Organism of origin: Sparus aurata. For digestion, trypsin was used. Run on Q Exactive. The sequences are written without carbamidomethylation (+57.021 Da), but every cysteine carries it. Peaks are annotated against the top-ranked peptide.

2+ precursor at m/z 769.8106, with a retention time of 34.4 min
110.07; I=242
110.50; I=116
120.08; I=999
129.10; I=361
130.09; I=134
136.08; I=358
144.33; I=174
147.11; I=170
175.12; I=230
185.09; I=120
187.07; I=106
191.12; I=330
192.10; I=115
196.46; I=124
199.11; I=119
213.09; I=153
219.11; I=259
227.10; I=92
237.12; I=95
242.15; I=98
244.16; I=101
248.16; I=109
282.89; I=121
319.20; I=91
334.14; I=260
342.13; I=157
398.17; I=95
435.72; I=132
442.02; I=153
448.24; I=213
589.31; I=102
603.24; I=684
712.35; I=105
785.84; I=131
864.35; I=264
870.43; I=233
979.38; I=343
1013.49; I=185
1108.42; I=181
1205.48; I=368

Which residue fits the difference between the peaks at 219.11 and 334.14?
The match is aspartate (D): gap 115.03, residue mass 115.03.

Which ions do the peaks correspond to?
  147.11 y1 +K
  248.16 y2 +T
  319.20 y3 +A
  448.24 y4 +E
  864.35 y8
  979.38 y9 +D
  1108.42 y10 +E
  1205.48 y11 +P
  603.24 y11 2+
  219.11 b2 +FA
  334.14 b3 +D
  129.10 y1-H2O
  130.09 y1-NH3
  191.12 a2
  185.09 internal DP-CO
  187.07 internal AD
  199.11 internal PE-CO
  213.09 internal DP
  227.10 internal PE
  342.13 internal DPE
  120.08 F immonium

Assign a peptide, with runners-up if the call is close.
* FADPEDGDEDEATK: 0.99